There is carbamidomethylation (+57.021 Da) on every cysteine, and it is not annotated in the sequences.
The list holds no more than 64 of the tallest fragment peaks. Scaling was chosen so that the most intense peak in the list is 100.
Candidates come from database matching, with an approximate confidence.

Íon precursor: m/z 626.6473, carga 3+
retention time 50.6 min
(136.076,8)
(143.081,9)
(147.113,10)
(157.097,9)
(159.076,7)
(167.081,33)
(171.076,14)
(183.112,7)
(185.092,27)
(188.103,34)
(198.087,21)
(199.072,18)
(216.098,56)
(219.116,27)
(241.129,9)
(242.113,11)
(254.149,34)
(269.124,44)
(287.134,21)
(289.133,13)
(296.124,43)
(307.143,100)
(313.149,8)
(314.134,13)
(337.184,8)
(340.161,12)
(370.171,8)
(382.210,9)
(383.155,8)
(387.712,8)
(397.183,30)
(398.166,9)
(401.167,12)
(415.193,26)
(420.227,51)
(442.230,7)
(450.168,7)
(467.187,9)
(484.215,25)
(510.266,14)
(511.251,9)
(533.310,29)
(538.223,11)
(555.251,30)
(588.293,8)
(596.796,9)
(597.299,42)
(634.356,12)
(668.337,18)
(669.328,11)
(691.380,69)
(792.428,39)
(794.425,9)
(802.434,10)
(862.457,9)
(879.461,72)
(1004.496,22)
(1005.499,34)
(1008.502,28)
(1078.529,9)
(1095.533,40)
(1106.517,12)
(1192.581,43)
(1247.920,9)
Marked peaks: 147.113 = y1+; 307.143 = y2+; 420.227 = y3+; 533.310 = y4+; 634.356 = y5+; 691.380 = y6+; 792.428 = y7+; 879.461 = y8+; 1008.502 = y9+; 1095.533 = y10+; 1192.581 = y11+; 596.796 = y11++; 216.098 = b2+; 287.134 = b3+; 415.193 = b5+; 289.133 = y2-H2O+; 337.184 = y6-H2O++; 387.712 = y7-H2O++; 198.087 = b2-H2O+; 199.072 = b2-NH3+; 269.124 = b3-H2O+; 397.183 = b5-H2O+; 398.166 = b5-NH3+; 510.266 = b6-H2O+; 511.251 = b6-NH3+; 597.299 = b7-H2O+; 668.337 = b8-H2O+; 188.103 = a2+; 157.097 = int PS-CO; 159.076 = int SA; 167.081 = int PS-H2O; 185.092 = int PS; 296.124 = int PSE-H2O; 314.134 = int PSE; 401.167 = int PSES
ID: NTAGAISAPSESTGTIICK
Probability: 0.99
Mods: only the fixed ones | Theoretical neutral mass: 1876.9200 Da | Error: +0.0 ppm | Backbone bonds with an ion: 14 of 18 | Taxon: Mus musculus | Measured neutral mass: 1876.920 Da | Stretches of unproven order: N1-T2, G4-A5, I6-A8

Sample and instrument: The origin of the sample is Mus musculus. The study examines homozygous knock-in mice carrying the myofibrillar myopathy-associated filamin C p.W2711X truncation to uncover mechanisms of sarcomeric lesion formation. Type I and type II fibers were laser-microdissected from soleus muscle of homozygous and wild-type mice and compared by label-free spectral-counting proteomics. Sample conditions: material: soleus muscle fiber sarcoplasm, laser-microdissected; extract: tryptic digest. enzyme=trypsin. Measured on Q Exactive.